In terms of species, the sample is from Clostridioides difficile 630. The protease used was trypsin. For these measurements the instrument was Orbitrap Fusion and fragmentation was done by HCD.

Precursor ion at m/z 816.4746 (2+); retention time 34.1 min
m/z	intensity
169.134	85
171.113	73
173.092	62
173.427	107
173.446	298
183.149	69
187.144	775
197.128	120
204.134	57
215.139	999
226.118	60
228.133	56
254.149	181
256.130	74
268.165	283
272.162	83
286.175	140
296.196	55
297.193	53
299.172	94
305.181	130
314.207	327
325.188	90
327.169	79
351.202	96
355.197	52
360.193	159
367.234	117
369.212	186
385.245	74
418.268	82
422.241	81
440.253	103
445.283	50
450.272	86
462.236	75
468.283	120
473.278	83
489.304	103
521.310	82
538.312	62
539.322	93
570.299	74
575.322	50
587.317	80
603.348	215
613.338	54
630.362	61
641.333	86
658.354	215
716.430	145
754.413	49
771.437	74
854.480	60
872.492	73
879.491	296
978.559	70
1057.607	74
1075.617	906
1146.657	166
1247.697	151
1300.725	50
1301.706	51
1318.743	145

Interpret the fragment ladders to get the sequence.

The precursor sits at m/z 816.4746 with charge 2+, so the neutral mass is 1630.935 Da.

Series: y; read from: C-terminus; start: water plus a proton (19.018):
y2 204.134: +185.116 = a gap consistent with G + K
y3 305.181: +101.047 = T
y4 418.268: +113.087 = L/I
y5 489.304: +71.036 = A
y6 603.348: +114.044 = N
y7 716.430: +113.082 = L/I
y8 879.491: +163.061 = Y
y9 978.559: +99.068 = V
y10 1075.617: +97.058 = P
y11 1146.657: +71.040 = A
y12 1247.697: +101.040 = T
y13 1318.743: +71.046 = A
Spacing between the final y ion and MH+: 313.20 = a gap of unknown composition

b ladder, starting at 1.007 for a proton, read from the N-terminus:
b2 215.139: +214.132 = a gap consistent with L/I + T
b3 314.207: +99.068 = V
b4 385.245: +71.038 = A

The steps fix [214.132]VATAPVYLNALT[185.116], where a mass stands for residues that they leave open. L = Leu or Ile.

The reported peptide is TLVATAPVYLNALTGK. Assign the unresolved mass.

214.132 Da is TL, whose residues add up to 214.132.
185.116 Da is GK, whose residues add up to 185.116.
Whole peptide: calculated 1630.929 Da, measured 1630.935.

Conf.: 99%
Assignments:
- internal-VA, 171.113
- internal-AT, 173.092
- a2, 187.144
- b2-H2O, 197.128
- y2, 204.134
- b2, 215.139
- internal-LN, 228.133
- internal-VAT-H2O, 254.149
- internal-APV, 268.165
- internal-VAT, 272.162
- internal-ALT, 286.175
- b3-H2O, 296.196
- internal-LNA, 299.172
- y3, 305.181
- b3, 314.207
- internal-PVY, 360.193
- b4-H2O, 367.234
- internal-TAPV, 369.212
- b4, 385.245
- y4, 418.268
- y8++, 440.253
- internal-YLNA, 462.236
- b5-H2O, 468.283
- internal-PVYL, 473.278
- y5, 489.304
- y10++, 538.312
- b6-H2O, 539.322
- internal-PVYLN, 587.317
- y6, 603.348
- internal-PVYLNA, 658.354
- y7, 716.430
- y8, 879.491
- y9, 978.559
- y10-H2O, 1057.607
- y10, 1075.617
- y11, 1146.657
- y12, 1247.697
- y13-H2O, 1300.725
- y13-NH3, 1301.706
- y13, 1318.743